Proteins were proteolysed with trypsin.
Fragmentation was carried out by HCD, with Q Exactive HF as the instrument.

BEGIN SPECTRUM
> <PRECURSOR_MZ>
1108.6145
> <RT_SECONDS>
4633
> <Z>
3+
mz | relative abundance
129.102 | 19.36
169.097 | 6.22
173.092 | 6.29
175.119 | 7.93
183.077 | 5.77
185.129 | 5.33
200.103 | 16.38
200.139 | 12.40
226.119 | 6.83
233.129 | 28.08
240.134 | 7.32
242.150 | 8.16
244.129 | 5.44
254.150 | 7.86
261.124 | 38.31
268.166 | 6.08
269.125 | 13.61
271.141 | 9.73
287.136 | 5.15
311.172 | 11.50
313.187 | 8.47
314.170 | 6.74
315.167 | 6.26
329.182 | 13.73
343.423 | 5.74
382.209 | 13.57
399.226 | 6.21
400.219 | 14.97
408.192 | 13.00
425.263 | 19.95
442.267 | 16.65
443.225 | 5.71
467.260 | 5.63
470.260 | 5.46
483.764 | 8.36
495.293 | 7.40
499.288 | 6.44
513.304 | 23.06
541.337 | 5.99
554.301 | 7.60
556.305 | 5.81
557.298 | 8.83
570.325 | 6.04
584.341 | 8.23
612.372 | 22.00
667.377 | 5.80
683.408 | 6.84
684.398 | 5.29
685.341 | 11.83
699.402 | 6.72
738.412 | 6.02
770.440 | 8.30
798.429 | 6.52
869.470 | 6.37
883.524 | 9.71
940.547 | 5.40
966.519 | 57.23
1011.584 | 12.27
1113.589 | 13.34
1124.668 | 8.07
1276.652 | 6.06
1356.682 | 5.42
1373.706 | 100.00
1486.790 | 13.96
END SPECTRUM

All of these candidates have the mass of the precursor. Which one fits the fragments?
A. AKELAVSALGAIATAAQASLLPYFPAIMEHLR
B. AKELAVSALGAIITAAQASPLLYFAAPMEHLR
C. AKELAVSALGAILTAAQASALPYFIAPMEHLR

Option A: AKELAVSALGAIATAAQASLLPYFPAIMEHLR.

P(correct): 99%
Assigned peaks: y11 = 1373.706, y8 = 966.519, internal PY = 261.124, internal PY-CO = 233.129, b5 = 513.304, b6 = 612.372, y3 = 425.263, b4 = 442.267, internal AQ = 200.103, internal QASL = 400.219, y12 = 1486.790, b3 = 329.182, internal QAS-H2O = 269.125, y9 = 1113.589, internal PYF = 408.192, b2 = 200.139, b11 = 1011.584, y5 = 685.341, b3-H2O = 311.172, internal AAQ = 271.141, b9 = 883.524, y9++ = 557.298, internal ALGA = 313.187, y8++ = 483.764, b8 = 770.440, internal ALG = 242.150, b12 = 1124.668, y1 = 175.119, y4 = 554.301, b5-H2O = 495.293, internal ATA-H2O = 226.119, internal ELA = 314.170, b7 = 699.402, y6 = 798.429, y7 = 869.470, internal AT = 173.092, internal ATAA = 315.167, internal PA = 169.097, y10 = 1276.652, internal ATA = 244.129, y11-NH3 = 1356.682, b10 = 940.547, internal LA = 185.129, b15++ = 684.398, internal QAS = 287.136